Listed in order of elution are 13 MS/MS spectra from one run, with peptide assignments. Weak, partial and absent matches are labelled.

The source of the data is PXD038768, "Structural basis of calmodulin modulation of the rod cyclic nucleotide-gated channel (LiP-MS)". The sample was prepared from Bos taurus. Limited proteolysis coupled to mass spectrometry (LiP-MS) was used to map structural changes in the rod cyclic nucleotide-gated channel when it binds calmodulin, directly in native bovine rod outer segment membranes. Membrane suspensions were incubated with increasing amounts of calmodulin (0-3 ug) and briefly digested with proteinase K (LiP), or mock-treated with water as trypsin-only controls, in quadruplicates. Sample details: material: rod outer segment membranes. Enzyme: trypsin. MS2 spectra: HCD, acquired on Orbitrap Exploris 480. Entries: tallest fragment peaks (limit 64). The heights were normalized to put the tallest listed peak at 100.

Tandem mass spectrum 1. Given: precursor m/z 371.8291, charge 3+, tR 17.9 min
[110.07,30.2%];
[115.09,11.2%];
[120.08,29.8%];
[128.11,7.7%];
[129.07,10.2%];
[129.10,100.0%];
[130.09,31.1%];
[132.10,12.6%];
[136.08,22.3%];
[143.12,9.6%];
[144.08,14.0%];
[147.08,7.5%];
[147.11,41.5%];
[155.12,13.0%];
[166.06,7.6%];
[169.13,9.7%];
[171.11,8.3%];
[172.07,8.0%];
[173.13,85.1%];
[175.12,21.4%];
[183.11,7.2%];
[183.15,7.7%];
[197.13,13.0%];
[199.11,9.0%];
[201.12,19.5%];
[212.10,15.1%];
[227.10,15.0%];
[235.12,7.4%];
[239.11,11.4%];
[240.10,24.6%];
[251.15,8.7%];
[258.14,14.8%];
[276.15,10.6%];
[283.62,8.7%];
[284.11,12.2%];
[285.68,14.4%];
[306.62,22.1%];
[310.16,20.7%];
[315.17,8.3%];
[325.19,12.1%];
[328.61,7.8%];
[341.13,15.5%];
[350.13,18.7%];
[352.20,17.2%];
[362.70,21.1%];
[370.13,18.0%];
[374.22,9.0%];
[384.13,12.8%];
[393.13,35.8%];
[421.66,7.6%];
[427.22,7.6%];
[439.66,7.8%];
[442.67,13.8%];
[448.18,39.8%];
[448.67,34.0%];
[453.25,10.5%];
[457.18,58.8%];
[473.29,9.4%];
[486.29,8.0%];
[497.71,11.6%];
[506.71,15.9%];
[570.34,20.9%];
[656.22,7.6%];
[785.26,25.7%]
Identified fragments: 147.11 is y1, 276.15 is y2, 421.66 is y7²⁺, 457.18 is y8²⁺, 506.71 is y9²⁺, 201.12 is b2, 129.10 is y1-H2O, 130.09 is y1-NH3, 258.14 is y2-H2O, 448.18 is y8-H2O²⁺, 448.67 is y8-NH3²⁺, 497.71 is y9-H2O²⁺, 183.11 is b2-H2O, 325.19 is b4-H2O, 173.13 is a2
Likeliest peptide: TVAAEEAQEK with a calcium ion in place of two protons (+37.947 Da) (unlocalised)
Confidence: fairly confident
Species: Bos taurus
Measured neutral mass: 1112.465 Da

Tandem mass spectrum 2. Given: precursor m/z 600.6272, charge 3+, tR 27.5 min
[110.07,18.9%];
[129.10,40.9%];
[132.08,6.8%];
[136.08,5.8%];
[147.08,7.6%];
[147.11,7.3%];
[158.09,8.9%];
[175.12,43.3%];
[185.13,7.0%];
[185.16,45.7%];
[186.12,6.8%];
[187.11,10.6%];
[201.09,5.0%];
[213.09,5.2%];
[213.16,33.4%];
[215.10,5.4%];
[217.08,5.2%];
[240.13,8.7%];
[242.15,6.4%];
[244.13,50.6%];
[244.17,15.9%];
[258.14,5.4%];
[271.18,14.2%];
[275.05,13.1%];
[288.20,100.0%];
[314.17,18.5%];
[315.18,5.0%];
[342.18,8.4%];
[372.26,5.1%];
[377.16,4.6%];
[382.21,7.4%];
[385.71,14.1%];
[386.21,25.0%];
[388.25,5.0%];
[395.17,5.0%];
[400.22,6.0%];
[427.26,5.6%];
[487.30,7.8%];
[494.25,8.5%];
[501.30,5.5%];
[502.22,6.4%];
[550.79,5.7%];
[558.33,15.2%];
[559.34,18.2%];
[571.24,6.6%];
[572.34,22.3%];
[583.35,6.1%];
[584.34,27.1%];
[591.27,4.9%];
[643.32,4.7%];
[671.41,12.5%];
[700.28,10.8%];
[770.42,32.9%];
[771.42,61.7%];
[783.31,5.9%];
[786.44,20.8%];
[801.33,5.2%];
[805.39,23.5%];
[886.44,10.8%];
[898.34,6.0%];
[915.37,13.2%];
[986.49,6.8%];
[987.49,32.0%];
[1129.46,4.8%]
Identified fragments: 147.11 is y1, 244.17 is y2, 372.26 is y3, 501.30 is y4, 572.34 is y5, 671.41 is y6, 786.44 is y7, 217.08 is b2, 571.24 is b5, 700.28 is b6, 801.33 is b7, 915.37 is b8, 1129.46 is b10, 129.10 is y1-H2O, 242.15 is y4-H2O²⁺, 213.09 is b4-NH3²⁺, 783.31 is b7-H2O, 898.34 is b8-NH3
Likeliest peptide: ESKD(-h2o)EETNVDVAEKPK
Confidence: doubtful
Next best: ESKDEE(-h2o)TNVDVAEKPK, doubtful; ESKDE(-h2o)ETNVDVAEKPK, doubtful; ESKDEET(-h2o)NVDVAEKPK, doubtful
The doubt is over which residue is modified.
Species: Bos taurus
Measured neutral mass: 1798.860 Da

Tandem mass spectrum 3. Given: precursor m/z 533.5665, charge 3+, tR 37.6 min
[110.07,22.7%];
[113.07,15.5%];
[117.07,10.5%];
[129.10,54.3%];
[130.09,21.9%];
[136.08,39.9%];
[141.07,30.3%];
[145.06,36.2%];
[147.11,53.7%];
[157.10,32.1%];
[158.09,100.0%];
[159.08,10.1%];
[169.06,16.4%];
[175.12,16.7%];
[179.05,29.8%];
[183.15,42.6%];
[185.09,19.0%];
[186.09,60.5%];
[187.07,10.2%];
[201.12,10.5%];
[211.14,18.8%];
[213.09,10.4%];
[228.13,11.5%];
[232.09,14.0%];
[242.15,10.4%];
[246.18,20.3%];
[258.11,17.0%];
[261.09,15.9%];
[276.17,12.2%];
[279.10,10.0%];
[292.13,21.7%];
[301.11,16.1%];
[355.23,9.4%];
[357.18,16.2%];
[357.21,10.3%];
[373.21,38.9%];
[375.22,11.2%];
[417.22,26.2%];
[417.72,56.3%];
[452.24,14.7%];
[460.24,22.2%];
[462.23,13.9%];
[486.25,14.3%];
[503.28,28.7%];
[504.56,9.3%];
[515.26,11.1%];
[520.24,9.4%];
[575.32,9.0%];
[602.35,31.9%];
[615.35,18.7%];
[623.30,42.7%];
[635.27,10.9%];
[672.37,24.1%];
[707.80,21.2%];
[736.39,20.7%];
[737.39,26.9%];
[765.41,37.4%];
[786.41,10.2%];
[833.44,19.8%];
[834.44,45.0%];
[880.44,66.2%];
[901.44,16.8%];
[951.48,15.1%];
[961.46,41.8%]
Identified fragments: 175.12 is y1, 276.17 is y2, 462.23 is y3, 575.32 is y4, 672.37 is y5, 786.41 is y6, 901.44 is y7, 707.80 is y11²⁺, 504.56 is y12³⁺, 185.09 is b2, 158.09 is y1-NH3, 157.10 is a2, 110.07 is imm(H)
Likeliest peptide: SPDC(cam)THDNPLE(cam)TR
Confidence: leaning
Measured neutral mass: 1597.678 Da

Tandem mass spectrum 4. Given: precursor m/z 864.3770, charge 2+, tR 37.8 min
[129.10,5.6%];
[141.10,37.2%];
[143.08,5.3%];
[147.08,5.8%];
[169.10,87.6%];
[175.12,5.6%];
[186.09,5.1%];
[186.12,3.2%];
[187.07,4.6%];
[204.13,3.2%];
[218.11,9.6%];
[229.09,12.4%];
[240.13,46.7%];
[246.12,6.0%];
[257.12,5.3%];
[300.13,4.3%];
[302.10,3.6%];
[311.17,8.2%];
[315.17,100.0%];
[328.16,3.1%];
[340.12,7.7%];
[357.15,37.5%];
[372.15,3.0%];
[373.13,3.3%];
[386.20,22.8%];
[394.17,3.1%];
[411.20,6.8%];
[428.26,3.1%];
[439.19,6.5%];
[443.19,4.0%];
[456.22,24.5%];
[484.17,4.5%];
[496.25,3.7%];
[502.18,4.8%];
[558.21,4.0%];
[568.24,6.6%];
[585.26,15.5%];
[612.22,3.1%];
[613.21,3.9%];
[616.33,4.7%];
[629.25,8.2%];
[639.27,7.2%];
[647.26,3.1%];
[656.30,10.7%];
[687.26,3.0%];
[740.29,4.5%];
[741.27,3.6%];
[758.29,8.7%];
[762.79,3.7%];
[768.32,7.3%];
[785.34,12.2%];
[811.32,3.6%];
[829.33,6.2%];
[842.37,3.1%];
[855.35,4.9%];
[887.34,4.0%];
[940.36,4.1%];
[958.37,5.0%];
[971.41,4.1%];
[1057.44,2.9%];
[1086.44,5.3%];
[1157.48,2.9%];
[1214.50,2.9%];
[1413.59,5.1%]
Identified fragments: 147.08 is y2, 218.11 is y3, 315.17 is y4, 386.20 is y5, 229.09 is b2, 357.15 is b3, 456.22 is b4, 585.26 is b5, 656.30 is b6, 785.34 is b7, 842.37 is b8, 971.41 is b9, 1086.44 is b10, 1157.48 is b11, 1214.50 is b12, 1413.59 is b14, 340.12 is b3-NH3, 439.19 is b4-NH3, 568.24 is b5-NH3, 639.27 is b6-NH3, 768.32 is b7-NH3, 141.10 is int(AP-CO), 143.08 is int(AA), 169.10 is int(AP), 186.09 is int(GQ), 187.07 is int(EG), 240.13 is int(APA), 257.12 is int(AGQ), 302.10 is int(GED), 311.17 is int(APAA), 328.16 is int(AGQA), 372.15 is int(DAGQ), 373.13 is int(GEDA)
Likeliest peptide: (cam)-GNQVEAEGEDAGQAPAAG
Confidence: leaning
Measured neutral mass: 1726.739 Da

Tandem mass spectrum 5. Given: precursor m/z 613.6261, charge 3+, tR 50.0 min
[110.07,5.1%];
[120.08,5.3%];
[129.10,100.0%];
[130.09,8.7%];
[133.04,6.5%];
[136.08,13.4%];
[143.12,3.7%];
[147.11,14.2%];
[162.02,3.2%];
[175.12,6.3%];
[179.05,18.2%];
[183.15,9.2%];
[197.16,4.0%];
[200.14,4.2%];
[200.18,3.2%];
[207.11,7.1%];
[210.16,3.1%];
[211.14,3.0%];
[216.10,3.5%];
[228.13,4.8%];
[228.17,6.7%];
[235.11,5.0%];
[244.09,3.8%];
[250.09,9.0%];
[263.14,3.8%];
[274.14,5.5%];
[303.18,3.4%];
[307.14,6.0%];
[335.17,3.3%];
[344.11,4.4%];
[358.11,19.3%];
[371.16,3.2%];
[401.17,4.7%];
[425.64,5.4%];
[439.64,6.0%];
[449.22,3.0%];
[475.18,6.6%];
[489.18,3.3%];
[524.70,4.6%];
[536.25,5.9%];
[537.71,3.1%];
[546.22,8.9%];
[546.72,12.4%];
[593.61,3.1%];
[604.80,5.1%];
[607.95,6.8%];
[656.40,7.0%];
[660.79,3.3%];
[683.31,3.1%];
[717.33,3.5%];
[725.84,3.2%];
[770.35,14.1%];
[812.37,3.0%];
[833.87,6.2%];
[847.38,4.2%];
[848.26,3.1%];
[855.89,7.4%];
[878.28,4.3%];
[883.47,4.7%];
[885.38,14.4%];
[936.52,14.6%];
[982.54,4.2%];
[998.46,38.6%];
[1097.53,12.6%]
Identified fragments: 147.11 is y1, 307.14 is y2, 812.37 is y14²⁺, 855.89 is y15²⁺, 660.79 is b12²⁺, 717.33 is b13²⁺, 129.10 is y1-H2O, 130.09 is y1-NH3, 536.25 is b5-NH3, 607.95 is precursor-NH3³⁺, 110.07 is imm(H), 133.04 is imm(C(cam))
Likeliest peptide: KSEHATEGETVILVC(cam)K and a calcium ion in place of two protons (+37.947 Da), position not fixed by the fragments
Confidence: tentative
Measured neutral mass: 1837.856 Da

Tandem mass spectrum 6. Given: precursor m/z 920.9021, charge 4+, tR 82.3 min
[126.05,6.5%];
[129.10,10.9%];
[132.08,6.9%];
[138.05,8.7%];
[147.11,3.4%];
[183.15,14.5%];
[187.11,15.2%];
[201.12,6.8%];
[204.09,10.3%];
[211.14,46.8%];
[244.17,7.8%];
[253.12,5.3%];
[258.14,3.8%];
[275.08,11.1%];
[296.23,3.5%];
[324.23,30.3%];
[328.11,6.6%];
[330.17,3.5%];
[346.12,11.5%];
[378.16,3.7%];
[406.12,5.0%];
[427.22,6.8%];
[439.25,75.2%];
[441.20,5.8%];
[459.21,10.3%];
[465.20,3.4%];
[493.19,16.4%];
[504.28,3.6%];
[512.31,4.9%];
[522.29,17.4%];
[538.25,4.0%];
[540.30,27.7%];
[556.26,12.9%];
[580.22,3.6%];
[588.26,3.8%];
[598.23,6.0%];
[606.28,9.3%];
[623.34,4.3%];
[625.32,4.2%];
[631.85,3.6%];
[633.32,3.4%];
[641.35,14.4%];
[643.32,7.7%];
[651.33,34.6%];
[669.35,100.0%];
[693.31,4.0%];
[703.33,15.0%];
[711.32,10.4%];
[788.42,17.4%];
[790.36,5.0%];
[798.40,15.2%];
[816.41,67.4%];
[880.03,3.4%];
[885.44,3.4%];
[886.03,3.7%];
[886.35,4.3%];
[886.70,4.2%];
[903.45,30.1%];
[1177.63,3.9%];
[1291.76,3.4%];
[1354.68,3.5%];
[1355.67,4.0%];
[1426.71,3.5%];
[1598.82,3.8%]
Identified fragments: 187.11 is y2, 258.14 is y3, 903.45 is y9, 275.08 is b2, 406.12 is b3, 885.44 is y9-H2O, 651.33 is y13-NH3²⁺
Likeliest peptide: NC(cam)MVTTLC(cam)C(cam)GKNPLGDDEASTTVSKTETSQVAPA with a calcium ion in place of two protons (+37.947 Da) (unlocalised)
Confidence: tentative
Measured neutral mass: 3679.579 Da

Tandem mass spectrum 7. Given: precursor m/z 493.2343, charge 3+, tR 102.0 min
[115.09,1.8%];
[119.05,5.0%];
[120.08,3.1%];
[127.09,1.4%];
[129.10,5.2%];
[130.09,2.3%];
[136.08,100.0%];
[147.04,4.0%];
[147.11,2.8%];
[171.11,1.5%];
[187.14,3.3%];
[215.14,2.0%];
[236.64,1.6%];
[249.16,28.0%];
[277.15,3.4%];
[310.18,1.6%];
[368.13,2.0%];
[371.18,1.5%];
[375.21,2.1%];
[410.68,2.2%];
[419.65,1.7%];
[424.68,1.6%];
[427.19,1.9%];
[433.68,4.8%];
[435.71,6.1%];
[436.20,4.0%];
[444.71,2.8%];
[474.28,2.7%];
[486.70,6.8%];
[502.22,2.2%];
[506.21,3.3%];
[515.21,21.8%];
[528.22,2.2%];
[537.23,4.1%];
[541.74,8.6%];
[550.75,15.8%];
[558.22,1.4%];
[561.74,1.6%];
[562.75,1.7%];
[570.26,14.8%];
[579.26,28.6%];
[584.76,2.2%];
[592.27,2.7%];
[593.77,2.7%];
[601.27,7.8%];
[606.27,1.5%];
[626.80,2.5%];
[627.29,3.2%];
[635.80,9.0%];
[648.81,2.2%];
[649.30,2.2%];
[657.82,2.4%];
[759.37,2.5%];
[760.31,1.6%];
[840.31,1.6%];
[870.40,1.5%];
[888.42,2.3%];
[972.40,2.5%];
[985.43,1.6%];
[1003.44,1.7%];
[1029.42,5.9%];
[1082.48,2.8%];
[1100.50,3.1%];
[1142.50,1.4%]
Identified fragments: 147.11 is y1, 310.18 is y2, 888.42 is y7, 444.71 is y7²⁺, 1003.44 is y8, 502.22 is y8²⁺, 1100.50 is y9, 550.75 is y9²⁺, 601.27 is y10²⁺, 657.82 is y11²⁺, 277.15 is b2, 129.10 is y1-H2O, 130.09 is y1-NH3, 870.40 is y7-H2O, 435.71 is y7-H2O²⁺, 436.20 is y7-NH3²⁺, 985.43 is y8-H2O, 1082.48 is y9-H2O, 541.74 is y9-H2O²⁺, 592.27 is y10-H2O²⁺, 648.81 is y11-H2O²⁺, 649.30 is y11-NH3²⁺, 249.16 is a2, 187.14 is int(IT-CO), 215.14 is int(IT), 136.08 is imm(Y)
Likeliest peptide: YITPDELANLYK with a calcium ion in place of two protons (+37.947 Da); the site is not settled
Confidence: fairly confident
Measured neutral mass: 1476.681 Da

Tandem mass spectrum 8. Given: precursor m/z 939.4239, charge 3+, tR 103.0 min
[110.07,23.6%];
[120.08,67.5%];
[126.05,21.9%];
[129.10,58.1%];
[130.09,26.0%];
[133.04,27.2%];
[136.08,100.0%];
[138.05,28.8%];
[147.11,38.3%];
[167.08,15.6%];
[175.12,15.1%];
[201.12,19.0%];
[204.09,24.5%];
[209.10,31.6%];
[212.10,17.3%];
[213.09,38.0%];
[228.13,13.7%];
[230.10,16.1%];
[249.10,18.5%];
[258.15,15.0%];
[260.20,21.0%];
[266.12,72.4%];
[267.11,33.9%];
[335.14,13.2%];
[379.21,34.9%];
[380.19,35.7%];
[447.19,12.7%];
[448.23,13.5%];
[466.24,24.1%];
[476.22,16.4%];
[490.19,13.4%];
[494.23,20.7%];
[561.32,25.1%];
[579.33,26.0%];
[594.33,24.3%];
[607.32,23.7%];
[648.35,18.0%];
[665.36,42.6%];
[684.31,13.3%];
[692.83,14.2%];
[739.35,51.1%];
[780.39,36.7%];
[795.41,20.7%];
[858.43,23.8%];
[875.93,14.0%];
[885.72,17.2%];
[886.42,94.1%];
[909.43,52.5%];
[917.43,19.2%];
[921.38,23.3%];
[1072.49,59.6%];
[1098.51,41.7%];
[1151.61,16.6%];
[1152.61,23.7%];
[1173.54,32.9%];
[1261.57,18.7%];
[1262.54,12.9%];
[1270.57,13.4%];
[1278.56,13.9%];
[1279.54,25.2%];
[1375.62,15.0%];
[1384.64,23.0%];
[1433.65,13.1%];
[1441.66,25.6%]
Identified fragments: 147.11 is y1, 260.20 is y2, 594.33 is y5, 665.36 is y6, 780.39 is y7, 909.43 is y8, 1072.49 is y9, 1173.54 is y10, 1384.64 is y12, 692.83 is y12²⁺, 1441.66 is y13, 266.12 is b2, 379.21 is b3, 466.24 is b4, 579.33 is b5, 739.35 is b6, 886.42 is b7, 1098.51 is b9, 1261.57 is b10, 1375.62 is b11, 129.10 is y1-H2O, 130.09 is y1-NH3, 684.31 is y12-NH3²⁺, 448.23 is b4-H2O, 561.32 is b5-H2O, 858.43 is a7, 201.12 is int(LS), 212.10 is int(PN), 213.09 is int(PD), 335.14 is int(YNG), 490.19 is int(PDYN), 110.07 is imm(H), 120.08 is imm(F), 133.04 is imm(C(cam)), 136.08 is imm(Y)
Likeliest peptide: (cam)-AHLSIC(cam)FPDYNGPNTYEDAGNYIK
Confidence: tentative
Next best: AH(cam)LSIC(cam)FPDYNGPNTYEDAGNYIK, doubtful
The doubt is over which residue is modified.
Measured neutral mass: 2815.250 Da

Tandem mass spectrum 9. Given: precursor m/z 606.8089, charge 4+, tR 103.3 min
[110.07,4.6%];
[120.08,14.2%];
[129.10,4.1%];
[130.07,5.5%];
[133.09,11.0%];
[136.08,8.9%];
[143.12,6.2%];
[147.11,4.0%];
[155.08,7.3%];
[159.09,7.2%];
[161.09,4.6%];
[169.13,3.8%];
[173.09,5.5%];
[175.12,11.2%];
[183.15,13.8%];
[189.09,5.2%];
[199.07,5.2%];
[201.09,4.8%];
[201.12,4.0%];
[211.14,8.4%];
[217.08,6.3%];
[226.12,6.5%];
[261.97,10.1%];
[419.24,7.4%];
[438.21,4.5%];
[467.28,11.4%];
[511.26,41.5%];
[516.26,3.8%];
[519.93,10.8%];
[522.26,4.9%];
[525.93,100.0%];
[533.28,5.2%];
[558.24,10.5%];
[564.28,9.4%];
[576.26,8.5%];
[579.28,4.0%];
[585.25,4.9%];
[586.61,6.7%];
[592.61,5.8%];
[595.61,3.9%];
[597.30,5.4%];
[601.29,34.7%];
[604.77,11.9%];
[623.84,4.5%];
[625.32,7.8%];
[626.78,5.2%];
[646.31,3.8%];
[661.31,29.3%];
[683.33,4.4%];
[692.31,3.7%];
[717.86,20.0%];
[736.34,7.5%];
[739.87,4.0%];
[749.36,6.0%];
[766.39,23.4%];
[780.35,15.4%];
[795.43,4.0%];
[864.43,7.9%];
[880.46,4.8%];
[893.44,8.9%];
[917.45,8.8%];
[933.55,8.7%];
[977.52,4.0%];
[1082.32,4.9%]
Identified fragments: 147.11 is y1, 864.43 is y7, 977.52 is y8, 597.30 is y10²⁺, 880.46 is y16²⁺, 780.35 is b7, 893.44 is b8, 129.10 is y1-H2O, 438.21 is b8-H2O²⁺, 143.12 is a2, 226.12 is int(PGA), 110.07 is imm(H)
Likeliest peptide: AVEHLDDLPGALSELSDLH(cam)AHK
Confidence: doubtful
Next best: AVEHLDDLPGALSELSDLHAH(cam)K, doubtful
The doubt is over which residue is modified.
Measured neutral mass: 2423.206 Da

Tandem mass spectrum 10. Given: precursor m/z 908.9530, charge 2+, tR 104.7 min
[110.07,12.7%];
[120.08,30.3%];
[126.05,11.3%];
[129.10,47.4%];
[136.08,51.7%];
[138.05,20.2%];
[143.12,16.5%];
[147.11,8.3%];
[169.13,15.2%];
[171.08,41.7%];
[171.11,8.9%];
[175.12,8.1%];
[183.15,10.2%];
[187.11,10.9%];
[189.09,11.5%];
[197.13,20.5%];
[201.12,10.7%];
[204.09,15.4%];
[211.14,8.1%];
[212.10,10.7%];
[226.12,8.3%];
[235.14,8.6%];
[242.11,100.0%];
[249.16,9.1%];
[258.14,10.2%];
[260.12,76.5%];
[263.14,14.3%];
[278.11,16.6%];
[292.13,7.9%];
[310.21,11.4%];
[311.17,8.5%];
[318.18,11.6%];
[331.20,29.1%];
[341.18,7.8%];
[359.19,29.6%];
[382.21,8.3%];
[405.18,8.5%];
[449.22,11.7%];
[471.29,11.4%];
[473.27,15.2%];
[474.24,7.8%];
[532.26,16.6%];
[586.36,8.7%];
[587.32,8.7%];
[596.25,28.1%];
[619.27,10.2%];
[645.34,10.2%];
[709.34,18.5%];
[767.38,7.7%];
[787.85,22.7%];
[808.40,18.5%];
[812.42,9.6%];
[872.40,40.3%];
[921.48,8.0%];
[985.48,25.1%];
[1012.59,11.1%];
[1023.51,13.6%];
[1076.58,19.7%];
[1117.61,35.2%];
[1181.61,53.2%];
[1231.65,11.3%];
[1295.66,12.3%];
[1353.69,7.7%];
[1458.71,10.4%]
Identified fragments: 147.11 is y1, 449.22 is y3, 596.25 is y4, 709.34 is y5, 872.40 is y6, 985.48 is y7, 1181.61 is y9, 1295.66 is y10, 1458.71 is y11, 189.09 is b2, 260.12 is b3, 359.19 is b4, 129.10 is y1-H2O, 532.26 is y4-CH4SO, 645.34 is y5-CH4SO, 808.40 is y6-CH4SO, 921.48 is y7-CH4SO, 1117.61 is y9-CH4SO, 1231.65 is y10-CH4SO, 171.08 is b2-H2O, 242.11 is b3-H2O, 341.18 is b4-H2O, 619.27 is b6-NH3, 331.20 is a4, 143.12 is int(AV-CO), 169.13 is int(PV-CO), 171.11 is int(AV), 197.13 is int(PV), 212.10 is int(NP), 235.14 is int(VY-CO), 258.14 is int(SAV), 263.14 is int(VY), 278.11 is int(YN), 310.21 is int(PVI), 311.17 is int(NPV), 473.27 is int(PVIY), 474.24 is int(VYNP), 586.36 is int(PVIYI), 136.08 is imm(Y)
Likeliest peptide: TSAVYNPVIYIM(ox)M(cam)NK
Confidence: tentative
Measured neutral mass: 1815.891 Da

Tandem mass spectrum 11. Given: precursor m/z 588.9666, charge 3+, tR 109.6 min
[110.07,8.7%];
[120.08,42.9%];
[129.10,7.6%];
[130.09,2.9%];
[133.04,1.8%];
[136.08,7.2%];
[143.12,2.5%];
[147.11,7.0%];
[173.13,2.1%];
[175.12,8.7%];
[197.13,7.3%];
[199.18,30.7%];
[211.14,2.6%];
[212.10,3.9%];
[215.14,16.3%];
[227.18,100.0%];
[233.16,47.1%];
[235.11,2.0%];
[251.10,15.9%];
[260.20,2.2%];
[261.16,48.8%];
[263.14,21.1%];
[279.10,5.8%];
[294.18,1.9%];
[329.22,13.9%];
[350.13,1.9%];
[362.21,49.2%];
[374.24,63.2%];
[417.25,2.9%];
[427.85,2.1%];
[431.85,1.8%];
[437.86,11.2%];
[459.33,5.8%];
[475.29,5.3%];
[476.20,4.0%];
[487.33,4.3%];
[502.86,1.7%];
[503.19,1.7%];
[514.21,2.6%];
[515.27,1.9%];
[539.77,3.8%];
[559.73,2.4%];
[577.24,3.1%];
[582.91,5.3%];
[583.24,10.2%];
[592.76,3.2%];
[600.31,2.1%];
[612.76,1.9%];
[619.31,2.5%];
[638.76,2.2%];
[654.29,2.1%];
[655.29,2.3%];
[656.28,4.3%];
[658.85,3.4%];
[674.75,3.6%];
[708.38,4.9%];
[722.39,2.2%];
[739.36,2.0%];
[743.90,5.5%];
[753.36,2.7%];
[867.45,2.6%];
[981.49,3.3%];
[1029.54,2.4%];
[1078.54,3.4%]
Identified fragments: 147.11 is y1, 260.20 is y2, 1029.54 is y9, 515.27 is y9²⁺, 658.85 is y12²⁺, 708.38 is y13²⁺, 743.90 is y14²⁺, 279.10 is b2, 350.13 is b3, 129.10 is y1-H2O, 130.09 is y1-NH3, 251.10 is a2, 110.07 is imm(H), 136.08 is imm(Y)
Likeliest peptide: DYAVSTVPVVDALHLK with a calcium ion in place of two protons (+37.947 Da); the site is not settled
Confidence: tentative
Measured neutral mass: 1763.878 Da

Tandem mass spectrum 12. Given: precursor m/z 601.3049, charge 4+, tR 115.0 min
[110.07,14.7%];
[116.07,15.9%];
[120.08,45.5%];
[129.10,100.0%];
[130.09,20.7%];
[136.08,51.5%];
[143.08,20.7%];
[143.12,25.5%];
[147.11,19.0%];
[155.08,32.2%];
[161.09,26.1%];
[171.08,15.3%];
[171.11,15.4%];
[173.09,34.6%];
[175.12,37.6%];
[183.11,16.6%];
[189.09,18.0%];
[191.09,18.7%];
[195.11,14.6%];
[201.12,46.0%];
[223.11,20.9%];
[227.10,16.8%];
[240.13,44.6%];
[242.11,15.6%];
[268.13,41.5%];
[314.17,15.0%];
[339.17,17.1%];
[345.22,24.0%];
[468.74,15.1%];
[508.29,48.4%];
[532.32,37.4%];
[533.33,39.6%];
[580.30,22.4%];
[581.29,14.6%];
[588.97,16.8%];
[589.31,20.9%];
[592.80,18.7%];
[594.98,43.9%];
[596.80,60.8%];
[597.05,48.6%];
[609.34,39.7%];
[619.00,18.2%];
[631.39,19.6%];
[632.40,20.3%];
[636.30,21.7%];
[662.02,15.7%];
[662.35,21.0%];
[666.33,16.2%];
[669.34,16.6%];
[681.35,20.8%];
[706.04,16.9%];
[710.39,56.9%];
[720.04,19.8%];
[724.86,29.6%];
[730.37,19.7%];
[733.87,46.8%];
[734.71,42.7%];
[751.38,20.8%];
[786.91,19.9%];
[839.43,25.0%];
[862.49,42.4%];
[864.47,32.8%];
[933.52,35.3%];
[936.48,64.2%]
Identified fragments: 175.12 is y1, 345.22 is y3, 508.29 is y4, 609.34 is y5, 710.39 is y6, 839.43 is y7, 936.48 is y8, 468.74 is y8²⁺, 662.02 is y18³⁺, 734.71 is y20³⁺, 733.87 is b14²⁺, 724.86 is b14-H2O²⁺, 173.09 is a2, 596.80 is precursor-H2O⁴⁺, 597.05 is precursor-NH3⁴⁺, 136.08 is imm(Y), 662.35 is y18³⁺ iso1
Likeliest peptide: EASMEGIVTIVGLKPETTYAVR, carrying a calcium ion in place of two protons (+37.947 Da) at an undetermined site
Confidence: tentative
Measured neutral mass: 2401.190 Da

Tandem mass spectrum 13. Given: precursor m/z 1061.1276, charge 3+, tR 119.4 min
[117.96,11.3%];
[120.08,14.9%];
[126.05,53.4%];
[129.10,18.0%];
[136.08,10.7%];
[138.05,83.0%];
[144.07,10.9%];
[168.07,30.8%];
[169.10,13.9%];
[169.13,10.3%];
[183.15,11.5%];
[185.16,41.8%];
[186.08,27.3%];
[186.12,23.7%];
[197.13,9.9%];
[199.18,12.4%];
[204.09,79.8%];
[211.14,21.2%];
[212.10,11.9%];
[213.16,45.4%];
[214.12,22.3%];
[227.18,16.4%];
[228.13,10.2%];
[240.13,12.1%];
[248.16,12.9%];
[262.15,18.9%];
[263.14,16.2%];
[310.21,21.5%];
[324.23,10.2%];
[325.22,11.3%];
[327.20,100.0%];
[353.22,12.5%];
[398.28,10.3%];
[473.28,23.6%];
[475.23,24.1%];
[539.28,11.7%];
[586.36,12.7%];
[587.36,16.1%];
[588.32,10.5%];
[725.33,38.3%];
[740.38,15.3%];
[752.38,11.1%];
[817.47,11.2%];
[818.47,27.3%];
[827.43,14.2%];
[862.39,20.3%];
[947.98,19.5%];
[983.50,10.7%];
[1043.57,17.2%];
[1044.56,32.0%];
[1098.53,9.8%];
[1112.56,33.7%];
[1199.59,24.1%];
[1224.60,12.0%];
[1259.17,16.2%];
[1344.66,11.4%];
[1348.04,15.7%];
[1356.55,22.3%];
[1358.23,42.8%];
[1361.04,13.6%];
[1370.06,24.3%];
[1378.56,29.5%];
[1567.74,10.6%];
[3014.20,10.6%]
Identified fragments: 248.16 is y2, 539.28 is y4, 983.50 is y8, 1098.53 is y9, 1344.66 is y11, 1378.56 is y22²⁺, 213.16 is b2, 327.20 is b3, 129.10 is y1-H2O, 185.16 is a2, 120.08 is imm(F), 136.08 is imm(Y)
Likeliest peptide: IVNVPNTEEDEHFC(cam)DFVDTLTEYQTK and a potassium ion in place of a proton (+37.956 Da), position not fixed by the fragments
Confidence: tentative
Measured neutral mass: 3180.361 Da